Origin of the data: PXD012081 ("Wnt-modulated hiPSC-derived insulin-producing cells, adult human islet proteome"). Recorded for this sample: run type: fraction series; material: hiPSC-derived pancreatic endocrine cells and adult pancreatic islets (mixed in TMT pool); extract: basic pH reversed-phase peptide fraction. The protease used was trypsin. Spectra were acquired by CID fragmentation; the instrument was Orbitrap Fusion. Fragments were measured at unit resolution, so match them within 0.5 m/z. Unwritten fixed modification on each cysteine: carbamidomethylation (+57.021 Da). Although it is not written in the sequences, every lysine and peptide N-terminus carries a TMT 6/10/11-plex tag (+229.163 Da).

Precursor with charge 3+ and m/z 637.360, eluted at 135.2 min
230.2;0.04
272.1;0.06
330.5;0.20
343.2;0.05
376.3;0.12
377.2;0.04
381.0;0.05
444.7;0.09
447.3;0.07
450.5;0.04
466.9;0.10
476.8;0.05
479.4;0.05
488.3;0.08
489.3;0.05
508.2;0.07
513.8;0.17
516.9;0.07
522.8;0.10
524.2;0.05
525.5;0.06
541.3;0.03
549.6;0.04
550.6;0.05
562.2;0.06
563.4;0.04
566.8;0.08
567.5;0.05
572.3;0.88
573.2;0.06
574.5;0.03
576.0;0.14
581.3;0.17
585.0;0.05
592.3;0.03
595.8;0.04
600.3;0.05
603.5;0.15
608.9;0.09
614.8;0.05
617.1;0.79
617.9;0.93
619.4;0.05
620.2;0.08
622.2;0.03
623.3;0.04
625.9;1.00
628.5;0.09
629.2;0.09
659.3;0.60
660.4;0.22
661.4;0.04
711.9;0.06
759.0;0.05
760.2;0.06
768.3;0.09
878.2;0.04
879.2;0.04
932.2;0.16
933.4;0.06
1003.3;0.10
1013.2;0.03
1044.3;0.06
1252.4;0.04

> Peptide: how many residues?
A total of 15 residues.

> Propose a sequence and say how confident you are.
TISSLFGGGTTPDAK [very high, 99%]

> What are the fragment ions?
[(330.5, "y4 2+"), (376.3, "y1"), (377.2, "y1 M+1"), (447.3, "y2"), (488.3, "y8 2+"), (525.5, "b9 2+"), (576.0, "b10 2+"), (581.3, "y10-H2O 2+"), (600.3, "b4-H2O"), (625.9, "b11 2+"), (659.3, "y4"), (660.4, "y4 M+1"), (768.3, "b14 2+")]

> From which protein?
Hypoxia up-regulated protein 1 (HYOU1, Q9Y4L1), residues 580 to 594.